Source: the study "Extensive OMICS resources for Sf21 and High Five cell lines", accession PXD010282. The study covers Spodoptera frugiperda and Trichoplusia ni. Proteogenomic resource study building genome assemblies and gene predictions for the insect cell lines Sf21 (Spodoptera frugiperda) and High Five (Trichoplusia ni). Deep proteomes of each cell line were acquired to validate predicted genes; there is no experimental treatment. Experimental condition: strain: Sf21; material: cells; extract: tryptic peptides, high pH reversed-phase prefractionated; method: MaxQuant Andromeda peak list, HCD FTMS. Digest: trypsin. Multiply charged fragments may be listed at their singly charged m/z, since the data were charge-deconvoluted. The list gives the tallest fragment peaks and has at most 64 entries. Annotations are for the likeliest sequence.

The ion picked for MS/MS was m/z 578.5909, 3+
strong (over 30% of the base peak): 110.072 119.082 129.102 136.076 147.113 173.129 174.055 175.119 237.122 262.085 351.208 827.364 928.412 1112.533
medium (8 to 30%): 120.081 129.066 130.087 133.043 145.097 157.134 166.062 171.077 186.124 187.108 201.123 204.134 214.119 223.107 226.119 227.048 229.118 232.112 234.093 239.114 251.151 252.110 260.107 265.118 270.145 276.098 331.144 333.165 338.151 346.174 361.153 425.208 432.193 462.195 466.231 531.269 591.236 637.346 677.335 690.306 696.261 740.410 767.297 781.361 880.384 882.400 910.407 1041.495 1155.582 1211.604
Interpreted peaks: {"y1 +R": 175.119, "y4 +S(+27.99)GD": 462.195, "y5 +E": 591.236, "y6 +V": 690.306, "y7 +H": 827.364, "y8 +T": 928.412, "y9 +I": 1041.495, "y10 +A": 1112.533, "y11 +V": 1211.604, "b2 +TC(+57.02)": 262.085, "y8-H2O": 910.407, "a2": 234.093, "internal C(+57.02)VA": 331.144, "internal TC(+57.02)V": 361.153, "internal TC(+57.02)VA": 432.193, "imm(H)": 110.072, "imm(C(cam))": 133.043}
Candidates:
- TC(+57.02)TC(+57.02)VAITHVES(+27.99)GDR | 0.85
Modified residues: carbamidomethylation on C2, carbamidomethylation on C4 and formylation on S12 | Molecular formula: C68H112N22O27S2 | Monoisotopic mass: 1732.7509 Da | Intensity explained: 39% | Bonds covered: 10 of 14 | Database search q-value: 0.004 | Measured neutral mass: 1732.751 Da | Residues whose order the peaks leave open: T1-C2, T3-C4, S12-D14